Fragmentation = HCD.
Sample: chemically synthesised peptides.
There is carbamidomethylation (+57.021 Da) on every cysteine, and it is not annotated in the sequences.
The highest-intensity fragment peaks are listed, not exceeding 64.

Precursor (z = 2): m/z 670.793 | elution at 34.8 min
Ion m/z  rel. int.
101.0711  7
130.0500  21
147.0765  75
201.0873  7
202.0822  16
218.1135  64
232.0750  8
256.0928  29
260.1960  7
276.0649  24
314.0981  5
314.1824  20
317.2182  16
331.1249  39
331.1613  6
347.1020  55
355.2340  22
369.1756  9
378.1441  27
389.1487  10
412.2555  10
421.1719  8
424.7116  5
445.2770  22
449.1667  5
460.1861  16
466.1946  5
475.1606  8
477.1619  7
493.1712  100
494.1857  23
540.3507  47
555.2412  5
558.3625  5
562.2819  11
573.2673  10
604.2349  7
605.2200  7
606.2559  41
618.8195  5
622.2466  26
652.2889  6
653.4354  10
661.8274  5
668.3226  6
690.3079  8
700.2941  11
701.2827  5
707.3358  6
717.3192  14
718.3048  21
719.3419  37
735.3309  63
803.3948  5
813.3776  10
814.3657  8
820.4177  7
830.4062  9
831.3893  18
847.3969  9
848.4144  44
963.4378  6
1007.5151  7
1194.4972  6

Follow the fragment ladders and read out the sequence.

The precursor sits at m/z 670.793 with charge 2+, so the neutral mass is 1339.571 Da.

y ions read from the C-terminal end; the starting point is water plus a proton (19.018):
y1 147.0765: +128.0587 = Q
y2 218.1135: +71.0370 = A
y3 378.1441: +160.0306 = C(+57.02)
y4 493.1712: +115.0271 = D
y5 606.2559: +113.0847 = L/I
y6 719.3419: +113.0860 = L/I
y7 847.3969: +128.0550 = Q
What remains between the final y ion and the whole peptide (MH+)? 493.18 = a gap (residues unknown)

The b ions, taken from the N-terminus, build up from a proton (1.007):
b2 202.0822: +201.0749 = a gap (could be N + S, in either order)
b3 331.1249: +129.0427 = E
b4 494.1857: +163.0608 = Y
b5 622.2466: +128.0609 = Q
b6 735.3309: +113.0843 = L/I
b7 848.4144: +113.0835 = L/I
b8 963.4378: +115.0234 = D
Last b ion to whole peptide (MH+, less water): 359.13 = a gap (residues unknown)

So far the sequence reads <201.0749>EYQLLDCAQ, with masses in place of the unread parts. Mass does not tell L from I, so L stands for either.

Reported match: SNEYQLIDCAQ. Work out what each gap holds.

201.0749 Da is SN, whose residues add up to 201.075.
Whole peptide: calculated 1339.571 Da, measured 1339.571.

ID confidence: 99%
Labelled peaks:
y(1)	147.08
y(2)	218.11
y(3)	378.14
y(4)	493.17
y(5)	606.26
y(6)	719.34
y(7)	847.40
b(2)	202.08
b(3)	331.12
b(4)	494.19
b(5)	622.25
b(6)	735.33
b(7)	848.41
b(8)	963.44
y(1)-17	130.05
y(2)-17	201.09
y(4)-18	475.16
b(3)-17	314.10
b(4)-17	477.16
b(5)-18	604.23
b(5)-17	605.22
b(6)-18	717.32
b(6)-17	718.30
b(7)-18	830.41
b(7)-17	831.39
a(4)	466.19
a(6)	707.34
a(7)	820.42
internal CA	232.08
internal DC	276.06
internal DCA	347.10
internal QLI	355.23
internal IDC	389.15
internal EYQ	421.17
internal IDCA	460.19
immonium Q	101.07